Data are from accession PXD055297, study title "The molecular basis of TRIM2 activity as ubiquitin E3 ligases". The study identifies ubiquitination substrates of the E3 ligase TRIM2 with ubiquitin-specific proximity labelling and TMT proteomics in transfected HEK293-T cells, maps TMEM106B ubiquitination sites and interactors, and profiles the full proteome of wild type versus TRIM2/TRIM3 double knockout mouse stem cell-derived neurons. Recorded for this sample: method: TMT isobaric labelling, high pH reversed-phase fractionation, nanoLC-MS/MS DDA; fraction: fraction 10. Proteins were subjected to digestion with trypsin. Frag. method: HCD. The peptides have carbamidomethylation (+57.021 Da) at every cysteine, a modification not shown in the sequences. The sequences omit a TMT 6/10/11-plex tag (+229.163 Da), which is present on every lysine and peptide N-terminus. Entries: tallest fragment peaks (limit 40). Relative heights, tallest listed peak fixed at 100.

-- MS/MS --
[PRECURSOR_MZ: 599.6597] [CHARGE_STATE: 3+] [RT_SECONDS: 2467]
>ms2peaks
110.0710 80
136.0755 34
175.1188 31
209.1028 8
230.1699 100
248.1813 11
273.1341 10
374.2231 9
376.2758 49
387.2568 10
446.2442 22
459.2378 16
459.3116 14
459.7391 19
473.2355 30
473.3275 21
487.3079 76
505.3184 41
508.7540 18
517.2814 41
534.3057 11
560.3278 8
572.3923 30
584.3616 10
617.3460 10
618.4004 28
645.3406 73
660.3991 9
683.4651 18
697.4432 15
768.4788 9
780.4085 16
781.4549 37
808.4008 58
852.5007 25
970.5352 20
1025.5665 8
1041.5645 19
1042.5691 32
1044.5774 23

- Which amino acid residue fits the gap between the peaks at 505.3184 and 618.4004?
  The peaks are 113.0820 apart, matching leucine or isoleucine (L/I) with residue mass 113.0841.

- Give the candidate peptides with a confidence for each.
  TDAQYHAYIEK, high, 99%

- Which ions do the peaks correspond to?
  230.1699 = cleaved tag; 110.0710 = H immonium; 487.3079 = y2-H2O; 645.3406 = b4; 808.4008 = b5; 376.2758 = y1; 517.2814 = b3; 505.3184 = y2; 136.0755 = Y immonium; 473.2355 = b6 2+; 618.4004 = y3; 852.5007 = y5; 446.2442 = b2; 508.7540 = b7 2+; 780.4085 = a5; 617.3460 = a4; 209.1028 = int HA

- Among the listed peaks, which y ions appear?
  y1, y2, y3 and y5.

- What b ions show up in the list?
  b2, b3, b4, b5, b6 and b7.